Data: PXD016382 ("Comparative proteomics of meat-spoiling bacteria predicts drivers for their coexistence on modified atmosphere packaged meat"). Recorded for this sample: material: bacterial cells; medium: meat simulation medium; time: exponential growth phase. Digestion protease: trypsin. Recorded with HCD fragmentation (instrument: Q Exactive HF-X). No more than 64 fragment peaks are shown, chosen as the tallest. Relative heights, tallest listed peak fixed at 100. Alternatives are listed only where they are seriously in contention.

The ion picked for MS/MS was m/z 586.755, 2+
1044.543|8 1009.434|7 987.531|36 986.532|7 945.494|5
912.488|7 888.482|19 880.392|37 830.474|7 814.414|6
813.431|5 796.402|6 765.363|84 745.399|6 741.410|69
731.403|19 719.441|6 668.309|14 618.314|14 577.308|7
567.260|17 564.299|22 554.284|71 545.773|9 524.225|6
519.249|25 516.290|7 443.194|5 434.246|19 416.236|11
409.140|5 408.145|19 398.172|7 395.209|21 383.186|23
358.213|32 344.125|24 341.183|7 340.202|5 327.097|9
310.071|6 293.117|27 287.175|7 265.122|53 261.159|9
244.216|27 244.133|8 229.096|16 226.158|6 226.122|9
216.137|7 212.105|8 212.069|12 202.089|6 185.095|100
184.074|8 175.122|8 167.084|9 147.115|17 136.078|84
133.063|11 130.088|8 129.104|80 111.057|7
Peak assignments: y1+ at 175.122; y3+ at 395.209; y5+ at 567.260; y6+ at 668.309; y7+ at 765.363; y7++ at 383.186; y8+ at 880.392; y9+ at 1009.434; b2+ at 293.117; b3+ at 408.145; a2+ at 265.122; imm. Y at 136.078
Top hit: YEDPTGDYGR
P(correct): 0.99
Matched intensity: 32% | Bonds covered: 7 of 9 | Residues whose order the peaks leave open: G6-D7, Y8-G9
Apparently also in the isolation window: NNDVLVKEEN (2+, m/z 587.30): y1+ at 133.063; b2+ at 229.096; b3+ at 344.125; b4+ at 443.194; y4+ at 519.249; y5+ at 618.314; y6+ at 731.403; y7+ at 830.474; b8+ at 912.488